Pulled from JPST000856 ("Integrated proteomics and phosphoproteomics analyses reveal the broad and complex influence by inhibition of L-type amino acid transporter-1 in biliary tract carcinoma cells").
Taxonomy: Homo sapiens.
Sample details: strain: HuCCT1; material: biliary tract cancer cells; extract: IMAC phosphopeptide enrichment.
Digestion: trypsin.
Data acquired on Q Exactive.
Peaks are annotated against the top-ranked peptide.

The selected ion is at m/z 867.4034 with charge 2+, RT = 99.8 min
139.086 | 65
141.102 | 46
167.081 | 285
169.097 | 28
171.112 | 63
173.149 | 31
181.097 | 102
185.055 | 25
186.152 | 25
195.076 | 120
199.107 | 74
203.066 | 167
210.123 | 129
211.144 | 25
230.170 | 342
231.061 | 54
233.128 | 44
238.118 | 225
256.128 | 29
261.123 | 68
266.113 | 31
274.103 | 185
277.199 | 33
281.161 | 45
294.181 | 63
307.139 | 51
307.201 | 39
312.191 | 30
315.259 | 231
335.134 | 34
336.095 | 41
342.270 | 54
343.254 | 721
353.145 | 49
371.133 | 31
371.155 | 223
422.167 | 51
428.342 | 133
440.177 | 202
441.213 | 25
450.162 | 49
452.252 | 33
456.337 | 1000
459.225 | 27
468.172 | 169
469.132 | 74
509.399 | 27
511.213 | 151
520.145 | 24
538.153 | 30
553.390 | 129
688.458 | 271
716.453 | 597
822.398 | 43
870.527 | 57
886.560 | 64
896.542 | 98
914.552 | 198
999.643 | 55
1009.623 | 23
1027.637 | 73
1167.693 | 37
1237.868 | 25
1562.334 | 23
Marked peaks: 469.13 y4, 343.25 b1, 456.34 b2, 553.39 b3, 716.45 b4, 914.55 b6, 1027.64 b7, 203.07 y2-H3PO4, 274.10 y3-H3PO4, 371.16 y4-H3PO4, 538.15 y5-H3PO4, 896.54 b6-H2O, 1009.62 b7-H2O, 1167.69 b9-H3PO4, 315.26 a1, 428.34 a2, 688.46 a4, 886.56 a6, 999.64 a7, 141.10 int(PA-CO), 169.10 int(PA), 171.11 int(PT-CO), 181.10 int(PT-H2O), 199.11 int(PT), 211.14 int(LP), 233.13 int(PY-CO), 261.12 int(PY), 294.18 int(PTL-H2O), 312.19 int(PTL), 336.10 int(AS(+79.97)P), 459.23 int(PYPT), 230.17 tag ion
Sequence: (+229.16)-LLPYPTLAS(+79.97)PAS(+79.97)D
Match confidence: 99%
Close rivals: none close
PTMs: a TMT 6/10/11-plex tag on the N-terminus, phosphorylation on S9 and phosphorylation on S12
Calculated monoisotopic mass: 1732.7929 Da
Backbone bonds with an ion: 7 of 12
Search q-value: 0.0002
Taxon: Homo sapiens
Measured neutral mass: 1732.792 Da
Order not fixed by the main ion series: P5-T6, A8-S9, P10-D13